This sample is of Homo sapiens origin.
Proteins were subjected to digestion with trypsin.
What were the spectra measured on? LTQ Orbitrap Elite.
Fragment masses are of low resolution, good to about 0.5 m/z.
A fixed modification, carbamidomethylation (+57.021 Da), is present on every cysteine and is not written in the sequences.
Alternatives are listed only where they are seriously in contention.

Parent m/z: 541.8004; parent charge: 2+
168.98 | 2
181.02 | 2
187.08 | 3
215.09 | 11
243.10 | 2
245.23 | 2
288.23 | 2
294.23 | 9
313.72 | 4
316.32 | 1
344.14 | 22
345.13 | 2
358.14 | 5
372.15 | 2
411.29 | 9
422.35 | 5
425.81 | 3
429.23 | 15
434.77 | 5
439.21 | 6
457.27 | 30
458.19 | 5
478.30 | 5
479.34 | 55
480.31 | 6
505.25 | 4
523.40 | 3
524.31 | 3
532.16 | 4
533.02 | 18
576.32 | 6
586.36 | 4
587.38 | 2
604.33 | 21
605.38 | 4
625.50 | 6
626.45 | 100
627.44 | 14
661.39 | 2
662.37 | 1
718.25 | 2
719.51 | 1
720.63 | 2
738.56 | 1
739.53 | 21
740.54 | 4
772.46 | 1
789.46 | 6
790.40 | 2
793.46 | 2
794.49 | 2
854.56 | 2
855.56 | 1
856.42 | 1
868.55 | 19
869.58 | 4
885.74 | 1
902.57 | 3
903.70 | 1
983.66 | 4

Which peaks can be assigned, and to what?
187.08	a_2
215.09	b_2
294.23	y_2
313.72	y_5²⁺
344.14	b_3
422.35	y_3
429.23	a_4
434.77	y_7²⁺
439.21	b_4-H2O
457.27	b_4
458.19	b_4 M+1
479.34	y_4
480.31	y_4 M+1
533.02	precursor-H2O²⁺
576.32	a_5
586.36	b_5-H2O
587.38	b_5-H2O M+1
604.33	b_5
605.38	b_5 M+1
626.45	y_5
627.44	y_5 M+1
661.39	b_6
662.37	b_6 M+1
739.53	y_6
740.54	y_6 M+1
789.46	b_7
790.40	b_7 M+1
868.55	y_7
869.58	y_7 M+1
902.57	b_8
903.70	b_8 M+1
983.66	y_8

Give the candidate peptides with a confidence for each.
VDEIFGQLR[Label:13C(6)]
Certainty: 0.99
Other contenders: none in contention

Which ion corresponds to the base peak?
What appears at m/z 626.45 is y_5, namely the last 5 residues (FGQLR), charge 1+.